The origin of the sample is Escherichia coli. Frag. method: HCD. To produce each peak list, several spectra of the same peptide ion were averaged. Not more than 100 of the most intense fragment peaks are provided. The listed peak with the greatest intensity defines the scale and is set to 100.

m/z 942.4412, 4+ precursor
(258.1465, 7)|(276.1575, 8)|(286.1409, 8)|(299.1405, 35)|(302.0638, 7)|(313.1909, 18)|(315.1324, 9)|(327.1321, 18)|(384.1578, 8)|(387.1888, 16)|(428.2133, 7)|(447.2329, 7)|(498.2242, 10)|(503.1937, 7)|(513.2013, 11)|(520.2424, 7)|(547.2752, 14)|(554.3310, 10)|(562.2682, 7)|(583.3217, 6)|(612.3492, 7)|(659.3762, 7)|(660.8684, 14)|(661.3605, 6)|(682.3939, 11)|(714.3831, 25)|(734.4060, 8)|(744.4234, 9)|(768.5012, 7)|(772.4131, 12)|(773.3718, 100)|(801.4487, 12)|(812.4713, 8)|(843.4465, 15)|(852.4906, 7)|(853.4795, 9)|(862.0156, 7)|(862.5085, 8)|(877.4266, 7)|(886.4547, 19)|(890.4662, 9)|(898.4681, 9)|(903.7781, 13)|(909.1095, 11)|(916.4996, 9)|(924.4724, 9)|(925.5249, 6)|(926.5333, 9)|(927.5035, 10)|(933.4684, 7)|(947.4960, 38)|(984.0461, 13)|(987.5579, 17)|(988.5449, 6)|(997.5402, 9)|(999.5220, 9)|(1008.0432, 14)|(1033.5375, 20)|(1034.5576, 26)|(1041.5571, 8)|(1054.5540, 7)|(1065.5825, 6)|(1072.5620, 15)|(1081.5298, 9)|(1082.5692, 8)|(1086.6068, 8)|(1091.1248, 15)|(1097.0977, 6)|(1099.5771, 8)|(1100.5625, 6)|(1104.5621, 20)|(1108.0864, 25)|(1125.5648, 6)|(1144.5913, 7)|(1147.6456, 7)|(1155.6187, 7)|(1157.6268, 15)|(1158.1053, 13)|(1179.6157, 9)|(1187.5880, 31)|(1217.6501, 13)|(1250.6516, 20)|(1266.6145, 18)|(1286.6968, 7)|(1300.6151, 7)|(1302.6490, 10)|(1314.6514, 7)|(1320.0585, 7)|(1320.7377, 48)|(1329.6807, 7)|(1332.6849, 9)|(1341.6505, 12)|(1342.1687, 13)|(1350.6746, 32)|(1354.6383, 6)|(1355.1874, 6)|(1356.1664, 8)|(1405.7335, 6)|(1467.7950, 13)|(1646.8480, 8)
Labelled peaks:
  276.1575 y2
  547.2752 y5
  773.3718 y7
  387.1888 y7^2
  886.4547 y8
  1033.5375 y9
  1104.5621 y10
  1217.6501 y11
  1332.6849 y12
  1646.8480 y15
  1081.5298 y19^2
  1187.5880 y21^2
  1266.6145 y23^2
  1350.6746 y25^2
  315.1324 b3
  503.1937 b5
  258.1465 y2-18
  1314.6514 y12-18
  1341.6505 y25-18^2
  1342.1687 y25-17^2
  286.1409 int EGV
  447.2329 int DIAF
  498.2242 int PEGVD
Candidate: GQEGMTFSTQPAGTPDTDWLADKDIAFLPEGVDEK (0.90)
PTMs: none
Elemental formula: C165H248N40O59S
Calculated mass: 3765.7356 Da
Bonds covered: 15 of 34